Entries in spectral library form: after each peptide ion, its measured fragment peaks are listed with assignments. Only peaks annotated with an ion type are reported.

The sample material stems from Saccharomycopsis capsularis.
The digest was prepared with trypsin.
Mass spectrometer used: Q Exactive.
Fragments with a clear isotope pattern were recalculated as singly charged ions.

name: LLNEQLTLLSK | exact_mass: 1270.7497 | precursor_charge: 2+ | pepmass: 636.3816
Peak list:
199.180,999 (a2)
227.175,316 (b2)
234.144,275 (y2)
1045.578,269 (y9)
674.443,261 (y6)
561.357,247 (y5)
129.102,206 (y1-H2O)
802.498,176 (y7)
347.228,169 (y3)
147.112,163 (y1)
244.092,138 (internal-NE)
460.309,123 (y4)
130.086,108 (y1-NH3)
215.139,103 (internal-LT)
372.148,81 (internal-NEQ)
101.071,72 (immonium Q)
216.097,71 (internal-NE-CO)
228.134,70 (internal-LN)
931.539,69 (y8)
785.470,68 (y7-NH3)
216.133,67 (y2-H2O)
197.128,60 (internal-LT-H2O)
341.217,45 (b3)
357.176,43 (internal-LNE)
226.082,35 (internal-NE-H2O)
485.232,33 (internal-LNEQ)
325.188,29 (internal-QLT-H2O)
343.195,23 (internal-QLT)
102.056,22 (immonium E)
$$$$
Confidence: confident, 99%